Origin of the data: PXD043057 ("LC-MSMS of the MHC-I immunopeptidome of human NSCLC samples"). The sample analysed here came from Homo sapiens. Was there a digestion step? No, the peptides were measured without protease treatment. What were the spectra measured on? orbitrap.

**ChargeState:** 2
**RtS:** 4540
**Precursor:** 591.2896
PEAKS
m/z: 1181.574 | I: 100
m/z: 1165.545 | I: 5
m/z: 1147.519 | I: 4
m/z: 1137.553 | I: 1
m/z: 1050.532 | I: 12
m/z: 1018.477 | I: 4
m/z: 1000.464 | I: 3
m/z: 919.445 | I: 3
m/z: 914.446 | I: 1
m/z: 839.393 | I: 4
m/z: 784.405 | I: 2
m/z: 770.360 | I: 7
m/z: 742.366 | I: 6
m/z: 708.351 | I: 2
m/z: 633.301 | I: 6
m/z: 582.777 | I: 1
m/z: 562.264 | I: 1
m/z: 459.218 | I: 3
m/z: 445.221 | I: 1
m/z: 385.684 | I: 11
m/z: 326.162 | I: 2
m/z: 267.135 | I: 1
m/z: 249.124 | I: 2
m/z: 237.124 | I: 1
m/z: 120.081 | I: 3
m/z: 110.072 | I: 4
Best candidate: WRMGPRFTM
Probability: 0.90
Alternatives: none
Calculated monoisotopic mass: 1180.5634 Da
Error: +1.1 ppm
Explained intensity: 61%
Cleavages seen: 4 of 8
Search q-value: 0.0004
From protein: Coiled-coil domain-containing protein 80 (CCDC80, Q76M96)
Location: 3-11
Protein's organism: Homo sapiens
Observed mass: 1180.565 Da
Residues whose order the peaks leave open: W1-R2, P5-R6, F7-M9
Fragment annotation: 120.081 [F immonium] | 326.162 [y5^2+] | 582.777 [p-NH3^2+] | 708.351 [y6] | 784.405 [b6] | 839.393 [y7] | 914.446 [b7-NH3] | 1181.574 [p]